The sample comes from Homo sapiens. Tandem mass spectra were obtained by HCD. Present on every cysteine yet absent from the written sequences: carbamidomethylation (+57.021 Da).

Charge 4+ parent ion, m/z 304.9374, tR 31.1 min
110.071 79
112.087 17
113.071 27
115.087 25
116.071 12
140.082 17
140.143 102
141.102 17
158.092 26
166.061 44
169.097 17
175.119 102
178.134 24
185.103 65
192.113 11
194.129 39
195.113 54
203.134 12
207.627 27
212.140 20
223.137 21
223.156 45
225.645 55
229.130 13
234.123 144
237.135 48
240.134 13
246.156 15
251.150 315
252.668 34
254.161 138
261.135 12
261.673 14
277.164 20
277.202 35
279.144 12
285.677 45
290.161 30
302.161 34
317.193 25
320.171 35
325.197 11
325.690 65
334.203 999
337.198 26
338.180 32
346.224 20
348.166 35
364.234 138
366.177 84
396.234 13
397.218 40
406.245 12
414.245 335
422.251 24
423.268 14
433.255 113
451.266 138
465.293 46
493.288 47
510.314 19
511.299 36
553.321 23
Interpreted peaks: y1 175.119; y2 246.156; y3 317.193; y4 414.245; y4^2 207.627; y5^2 285.677; y6^2 334.203; y6^3 223.137; b2 251.150; b3 364.234; b4 451.266; y1-NH3 158.092; y2-NH3 229.130; y4-H2O 396.234; y4-NH3 397.218; y5-NH3 553.321; y5-NH3^2 277.164; y6-NH3^2 325.690; b3-H2O 346.224; b4-H2O 433.255; a2 223.156; a4 423.268; parent^3 406.245; int. PA-CO 141.102; int. PA 169.097; int. PAA 240.134; int. PR 254.161; int. HLS-H2O 320.171; int. RPA 325.197; int. HLS 338.180; int. PRPA 422.251; int. PRPAA 493.288; immonium H 110.071; immonium R-NH3 112.087
Assignment: LHLSVPRPAAR (very strong)
PTMs: none; Formula: C54H93N19O13; Theoretical neutral mass: 1215.7200 Da; Precursor error: +0.4 ppm; Protein match: Glutamine amidotransferase-like class 1 domain-containing protein 3, mitochondrial (GATD3, P0DPI2); Location: 34-44; Organism: Homo sapiens